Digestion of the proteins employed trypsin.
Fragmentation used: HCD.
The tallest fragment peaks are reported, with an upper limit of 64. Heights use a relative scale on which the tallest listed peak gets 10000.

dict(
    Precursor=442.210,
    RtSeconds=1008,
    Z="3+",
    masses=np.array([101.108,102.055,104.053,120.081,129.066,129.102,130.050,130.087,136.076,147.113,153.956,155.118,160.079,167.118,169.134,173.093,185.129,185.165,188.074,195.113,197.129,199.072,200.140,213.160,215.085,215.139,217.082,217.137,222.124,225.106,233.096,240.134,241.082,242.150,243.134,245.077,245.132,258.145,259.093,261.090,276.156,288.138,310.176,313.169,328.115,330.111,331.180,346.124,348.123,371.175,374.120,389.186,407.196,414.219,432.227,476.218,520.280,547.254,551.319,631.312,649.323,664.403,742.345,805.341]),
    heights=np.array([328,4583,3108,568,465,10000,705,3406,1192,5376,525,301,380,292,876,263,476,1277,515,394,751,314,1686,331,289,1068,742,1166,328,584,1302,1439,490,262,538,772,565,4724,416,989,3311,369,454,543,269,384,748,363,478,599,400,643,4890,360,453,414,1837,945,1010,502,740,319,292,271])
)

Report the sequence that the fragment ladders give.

A precursor at m/z 442.210 with charge 3+ means a neutral mass of 1323.608 Da.

y series, C-terminal residue first, counted from water plus a proton (19.018):
y1 147.113: +128.095 = K
y2 276.156: +129.043 = E
y3 407.196: +131.040 = M
y4 520.280: +113.084 = L/I
y5 649.323: +129.043 = E
Whole peptide (MH+) minus the last y ion: 675.29 = residues left unassigned

For the b series, read from the N-terminus and start from a proton (1.007):
b2 200.140: +199.133 = possibly A + K (order not shown)
b3 331.180: +131.040 = M
b4 432.227: +101.047 = T
b5 547.254: +115.027 = D
b7 805.341: +258.087 = a mass that would fit E + E

Joining the ladders at b 547.254 and y 649.323: 129.05 = E

The steps fix <gap 199.133>MTDEELMEK, where a mass stands for residues that they leave open. Each L may be isoleucine.

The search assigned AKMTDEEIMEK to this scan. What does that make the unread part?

AK accounts for the 199.133 gap (calc. 199.132).
The whole peptide comes to 1323.605 Da, against 1323.608 measured.

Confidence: secure
Explained peaks:
- 129.102: y1-H2O
- 147.113: y1
- 407.196: y3
- 258.145: y2-H2O
- 102.055: imm(E)
- 130.087: y1-NH3
- 276.156: y2
- 104.053: imm(M)
- 520.280: y4
- 200.140: b2
- 233.096: MT internal
- 217.137: IM-CO internal
- 215.139: EI-CO internal
- 261.090: ME internal
- 547.254: b5
- 245.077: DE internal
- 331.180: b3
- 217.082: TD internal
- 649.323: y5
- 389.186: y3-H2O
- 245.132: IM internal
- 313.169: b3-H2O
- 243.134: EI internal
- 631.312: y5-H2O
- 241.082: EE-H2O internal
- 348.123: MTD internal
- 432.227: b4
- 259.093: EE internal
- 476.218: KMTD internal
- 374.120: DEE internal
- 330.111: MTD-H2O internal
- 346.124: TDE internal
- 414.219: b4-H2O
- 101.108: imm(K)
- 199.072: TD-H2O internal
- 215.085: MT-H2O internal
- 805.341: b7
- 328.115: TDE-H2O internal